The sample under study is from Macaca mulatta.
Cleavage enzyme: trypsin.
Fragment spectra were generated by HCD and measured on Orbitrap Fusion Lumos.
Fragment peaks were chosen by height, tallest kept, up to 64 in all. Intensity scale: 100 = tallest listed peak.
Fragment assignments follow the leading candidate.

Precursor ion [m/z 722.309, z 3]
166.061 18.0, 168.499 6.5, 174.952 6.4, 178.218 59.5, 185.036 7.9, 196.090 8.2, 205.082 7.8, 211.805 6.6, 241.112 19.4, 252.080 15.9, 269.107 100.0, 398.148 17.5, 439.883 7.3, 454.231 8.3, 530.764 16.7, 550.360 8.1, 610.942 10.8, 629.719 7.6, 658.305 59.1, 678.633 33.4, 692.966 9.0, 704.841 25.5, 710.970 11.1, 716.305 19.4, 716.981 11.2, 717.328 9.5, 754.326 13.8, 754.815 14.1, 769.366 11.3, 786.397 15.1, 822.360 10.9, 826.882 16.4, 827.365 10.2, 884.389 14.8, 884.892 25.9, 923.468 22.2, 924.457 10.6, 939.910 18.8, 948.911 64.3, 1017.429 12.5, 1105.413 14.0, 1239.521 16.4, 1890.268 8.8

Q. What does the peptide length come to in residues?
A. The peptide is 20 residues long.

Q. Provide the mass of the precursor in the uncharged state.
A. 2163.905 Da = 3 × (m/z − 1.00728).

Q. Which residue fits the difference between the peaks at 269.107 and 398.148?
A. That is a gap of 129.041, so it matches glutamate (E) (residue mass 129.043).

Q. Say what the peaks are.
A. 205.082 -> y2, 658.305 -> y7, 786.397 -> y8, 923.468 -> y9, 530.764 -> y10++, 704.841 -> y14++, 769.366 -> y15++, 826.882 -> y16++, 884.389 -> y17++, 948.911 -> y18++, 1017.429 -> y19++, 678.633 -> y19+++, 269.107 -> b2, 398.148 -> b3, 1105.413 -> b10, 939.910 -> y18-H2O++, 241.112 -> a2, 716.305 -> precursor-H2O+++, 454.231 -> int PGLGE, 884.892 -> y17++ isotope

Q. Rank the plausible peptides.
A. MHEDDEGPGHHHKPGLGEDA
Match confidence: 0.99
Not ruled out: none close